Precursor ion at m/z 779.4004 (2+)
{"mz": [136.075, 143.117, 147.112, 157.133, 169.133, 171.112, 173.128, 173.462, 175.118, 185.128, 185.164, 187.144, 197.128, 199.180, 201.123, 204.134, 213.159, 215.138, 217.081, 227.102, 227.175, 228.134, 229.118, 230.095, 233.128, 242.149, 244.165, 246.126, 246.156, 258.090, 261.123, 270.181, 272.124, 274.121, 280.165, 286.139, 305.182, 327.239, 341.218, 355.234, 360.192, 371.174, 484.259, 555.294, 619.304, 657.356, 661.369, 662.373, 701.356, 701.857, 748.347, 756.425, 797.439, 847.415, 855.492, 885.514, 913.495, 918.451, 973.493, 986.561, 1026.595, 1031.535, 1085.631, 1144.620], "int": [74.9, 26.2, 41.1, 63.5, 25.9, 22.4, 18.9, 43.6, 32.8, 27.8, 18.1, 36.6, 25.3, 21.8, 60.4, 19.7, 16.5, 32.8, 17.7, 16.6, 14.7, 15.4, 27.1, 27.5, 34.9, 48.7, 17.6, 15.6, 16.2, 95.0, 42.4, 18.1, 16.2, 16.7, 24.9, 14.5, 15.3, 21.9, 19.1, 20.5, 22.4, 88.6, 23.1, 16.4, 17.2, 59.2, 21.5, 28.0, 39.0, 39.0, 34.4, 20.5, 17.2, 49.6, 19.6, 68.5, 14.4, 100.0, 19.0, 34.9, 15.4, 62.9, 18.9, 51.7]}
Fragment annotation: none
Best match: no peptide assigned
Neutral mass: 1556.786 Da

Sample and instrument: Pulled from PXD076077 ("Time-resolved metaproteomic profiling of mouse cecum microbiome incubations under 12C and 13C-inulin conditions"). Proteins were cut into peptides with trypsin. The mass spectrometer used was Orbitrap Fusion, with HCD as the fragmentation method.